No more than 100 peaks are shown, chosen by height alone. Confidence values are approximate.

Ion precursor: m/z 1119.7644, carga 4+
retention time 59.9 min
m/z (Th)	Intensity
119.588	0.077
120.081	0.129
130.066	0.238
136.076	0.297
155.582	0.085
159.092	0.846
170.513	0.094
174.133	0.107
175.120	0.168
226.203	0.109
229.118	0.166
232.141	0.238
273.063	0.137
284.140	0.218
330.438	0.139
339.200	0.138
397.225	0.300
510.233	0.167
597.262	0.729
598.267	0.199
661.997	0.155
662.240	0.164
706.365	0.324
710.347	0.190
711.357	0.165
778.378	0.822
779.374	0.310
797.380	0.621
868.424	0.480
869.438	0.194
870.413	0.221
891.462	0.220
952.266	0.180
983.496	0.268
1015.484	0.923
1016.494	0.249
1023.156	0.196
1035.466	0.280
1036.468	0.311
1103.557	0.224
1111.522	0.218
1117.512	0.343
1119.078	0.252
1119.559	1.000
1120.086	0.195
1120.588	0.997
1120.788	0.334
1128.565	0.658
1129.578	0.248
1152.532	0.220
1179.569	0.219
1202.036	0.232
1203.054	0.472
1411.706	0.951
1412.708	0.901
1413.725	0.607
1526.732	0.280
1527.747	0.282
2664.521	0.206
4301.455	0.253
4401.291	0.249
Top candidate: EPLQDNVIATYEEHEDSVYAVDWSSADPWLFASLSYDGR with an M+1 precursor (prob. 0.90)
Modifications: none
Chemical formula: C201H284N48O69
Theoretical neutral mass: 4474.0190 Da
Intensity explained: 57%
Backbone bonds with an ion: 14 of 38
Organism: Homo sapiens
Peak annotations: 175.120 y(1), 232.141 y(2), 510.233 y(4), 597.262 y(5), 710.347 y(6), 797.380 y(7), 868.424 y(8), 1015.484 y(9), 1128.565 y(10), 1411.706 y(12), 706.365 y(12)++, 1526.732 y(13), 1035.466 b(18)++, 1152.532 b(20)++, 1202.036 b(21)++, 1111.522 y(10)-NH3, 778.378 b(7)-H2O, 891.462 b(8)-H2O, 284.140 int PW, 397.225 int PWL, 120.081 Imm-F, 136.076 Imm-Y, 159.092 Imm-W, 598.267 y(5) M+1, 711.357 y(6) M+1, 1016.494 y(9) M+1, 1129.578 y(10) M+1, 1412.708 y(12) M+1, 1527.747 y(13) M+1

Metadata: organism=Homo sapiens. The proteins had been digested by trypsin. Ions fragmented via HCD.